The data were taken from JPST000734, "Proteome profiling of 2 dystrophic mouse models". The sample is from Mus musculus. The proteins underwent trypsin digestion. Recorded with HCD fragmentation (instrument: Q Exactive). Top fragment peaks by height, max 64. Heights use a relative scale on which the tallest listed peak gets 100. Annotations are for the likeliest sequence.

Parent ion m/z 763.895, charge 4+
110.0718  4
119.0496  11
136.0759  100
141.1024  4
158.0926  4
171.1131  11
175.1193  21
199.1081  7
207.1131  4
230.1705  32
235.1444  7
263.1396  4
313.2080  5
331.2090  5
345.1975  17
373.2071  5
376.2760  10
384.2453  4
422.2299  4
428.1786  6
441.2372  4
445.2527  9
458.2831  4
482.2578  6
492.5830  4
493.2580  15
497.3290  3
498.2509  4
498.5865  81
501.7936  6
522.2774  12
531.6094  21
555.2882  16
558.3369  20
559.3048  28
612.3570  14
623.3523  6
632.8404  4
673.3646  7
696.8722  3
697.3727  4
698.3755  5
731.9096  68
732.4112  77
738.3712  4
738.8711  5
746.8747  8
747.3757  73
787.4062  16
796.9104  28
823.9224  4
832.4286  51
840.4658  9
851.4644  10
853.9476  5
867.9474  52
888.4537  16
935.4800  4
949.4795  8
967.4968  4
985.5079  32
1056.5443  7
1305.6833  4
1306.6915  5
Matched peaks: y1 175.1193, y3 331.2090, y4 445.2527, y5 558.3369, y6 673.3646, y7 787.4062, y8 888.4537, y9 985.5079, y9²⁺ 493.2580, y10 1056.5443, b1 345.1975, b2 482.2578, b4²⁺ 501.7936, b5²⁺ 559.3048, b5³⁺ 373.2071, b6²⁺ 632.8404, b6³⁺ 422.2299, b7³⁺ 441.2372, b9²⁺ 747.3757, b9³⁺ 498.5865, b10²⁺ 796.9104, b10³⁺ 531.6094, b11²⁺ 832.4286, b11³⁺ 555.2882, b12²⁺ 867.9474, b13²⁺ 949.4795, y1-NH3 158.0926, y9-H2O 967.4968, b9-H2O²⁺ 738.3712, b11-NH3²⁺ 823.9224, internal VA 171.1131, internal PT 199.1081, internal YV-CO 235.1444, internal YV 263.1396, internal PTND 428.1786, imm H 110.0718, imm Y 136.0759, tag ion 230.1705, b9-H2O²⁺ M+1 738.8711
Peptide call: (+229.16)-DHYK(+229.16)DFGGDVAAYVAPTNDLNGVR [0.99]
Explained intensity: 72% | From protein: Clustered mitochondria protein homolog (Cluh, Q5SW19) | Residues: 434-457 | Species: Mus musculus | Stretches of unproven order: Y3-K4, G8-D9, G22-V23